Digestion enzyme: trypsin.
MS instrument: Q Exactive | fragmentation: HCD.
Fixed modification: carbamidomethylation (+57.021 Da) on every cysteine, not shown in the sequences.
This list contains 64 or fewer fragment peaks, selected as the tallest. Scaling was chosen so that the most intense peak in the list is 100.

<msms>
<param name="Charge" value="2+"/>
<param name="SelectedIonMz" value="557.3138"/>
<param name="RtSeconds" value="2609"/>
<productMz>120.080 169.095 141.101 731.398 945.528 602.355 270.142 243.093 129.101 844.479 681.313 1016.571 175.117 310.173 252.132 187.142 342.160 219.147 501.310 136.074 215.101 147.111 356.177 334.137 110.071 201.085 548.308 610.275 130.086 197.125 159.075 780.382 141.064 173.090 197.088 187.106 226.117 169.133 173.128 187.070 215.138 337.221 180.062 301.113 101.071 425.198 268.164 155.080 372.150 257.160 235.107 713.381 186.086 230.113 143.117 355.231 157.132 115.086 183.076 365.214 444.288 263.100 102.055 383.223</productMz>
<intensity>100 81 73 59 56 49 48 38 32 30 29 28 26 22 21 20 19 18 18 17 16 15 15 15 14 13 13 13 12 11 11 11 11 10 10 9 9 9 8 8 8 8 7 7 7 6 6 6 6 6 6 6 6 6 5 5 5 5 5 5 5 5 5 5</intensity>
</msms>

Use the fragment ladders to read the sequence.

The precursor is at m/z 557.3138, its charge is 2+, and its neutral mass is 1112.613 Da.

y series from the C-terminal end, starting value H2O + H+ (19.018):
y1 175.117: +156.099 = R
y? 444.288: +269.171 = a mass that would fit L/I + R
y? 501.310: +57.022 = G
y? 602.355: +101.045 = T
y? 731.398: +129.043 = E
y? 844.479: +113.081 = L/I
y? 945.528: +101.049 = T
y? 1016.571: +71.043 = A
From the last y ion to the intact peptide (MH+): 97.05 = P

b ladder (N-terminus first), start = proton (1.007):
b2 169.095: +168.088 = a mass that would fit A + P
b3 270.142: +101.047 = T
b4 383.223: +113.081 = L/I

Putting the steps together: PATLETG[269.171 Da]R. This is not a full sequence. I and L are not distinguished.

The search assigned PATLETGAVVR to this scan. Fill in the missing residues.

269.171 = AVV (calculated 269.174)
The whole peptide comes to 1112.619 Da, against 1112.613 measured.

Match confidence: 99%
Annotated peaks: 175.117 -> y1 | 444.288 -> y4 | 501.310 -> y5 | 602.355 -> y6 | 731.398 -> y7 | 844.479 -> y8 | 945.528 -> y9 | 1016.571 -> y10 | 169.095 -> b2 | 270.142 -> b3 | 383.223 -> b4 | 257.160 -> y2-NH3 | 713.381 -> y7-H2O | 252.132 -> b3-H2O | 365.214 -> b4-H2O | 141.101 -> a2 | 355.231 -> a4 | 548.308 -> prec-H2O++ | 141.064 -> internal TG-H2O | 155.080 -> internal AT-H2O | 159.075 -> internal TG | 173.090 -> internal AT | 187.142 -> internal TL-CO | 197.125 -> internal TL-H2O | 215.138 -> internal TL | 230.113 -> internal TGA | 102.055 -> Imm-E